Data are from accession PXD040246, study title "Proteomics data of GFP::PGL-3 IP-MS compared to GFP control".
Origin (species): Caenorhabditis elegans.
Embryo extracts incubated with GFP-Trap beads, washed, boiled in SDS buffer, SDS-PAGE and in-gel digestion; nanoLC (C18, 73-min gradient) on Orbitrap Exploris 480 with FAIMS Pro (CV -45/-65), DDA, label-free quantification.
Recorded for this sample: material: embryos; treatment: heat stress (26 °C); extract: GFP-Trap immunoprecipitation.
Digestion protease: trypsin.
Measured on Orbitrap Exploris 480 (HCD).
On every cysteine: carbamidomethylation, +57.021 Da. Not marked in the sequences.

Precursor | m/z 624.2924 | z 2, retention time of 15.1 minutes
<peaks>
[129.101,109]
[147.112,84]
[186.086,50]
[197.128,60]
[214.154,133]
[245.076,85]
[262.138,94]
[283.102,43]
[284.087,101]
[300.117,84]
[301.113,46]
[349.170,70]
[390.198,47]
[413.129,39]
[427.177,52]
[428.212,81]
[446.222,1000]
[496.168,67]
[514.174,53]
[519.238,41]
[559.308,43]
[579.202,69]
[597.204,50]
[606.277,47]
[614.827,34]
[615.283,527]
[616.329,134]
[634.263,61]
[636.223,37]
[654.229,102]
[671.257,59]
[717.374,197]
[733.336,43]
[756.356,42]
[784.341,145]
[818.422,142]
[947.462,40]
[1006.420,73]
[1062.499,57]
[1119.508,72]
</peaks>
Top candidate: QGDETTGIPSDK
Assignment confidence: confident, 99%
Also possible: none
Chemical formula: C50H82N14O23 | Cleavages seen: 11 of 11 | Protein: Ubiquitin carboxyl-terminal hydrolase ubh-4 (ubh-4, Q09444) | Organism: Caenorhabditis elegans | Stretches of unproven order: none
Labelled peaks:
147.112	y1 +K
262.138	y2 +D
349.170	y3 +S
446.222	y4 +P
559.308	y5 +I
616.329	y6 +G
717.374	y7 +T
818.422	y8 +T
947.462	y9 +E
1062.499	y10 +D
1119.508	y11 +G
186.086	b2 +QG
301.113	b3 +D
129.101	y1-H2O
428.212	y4-H2O
283.102	b3-H2O
284.087	b3-NH3
413.129	b4-NH3
514.174	b5-NH3
671.257	b7-H2O
784.341	b8-H2O
615.283	precursor-H2O²⁺
245.076	internal DE
300.117	internal PSD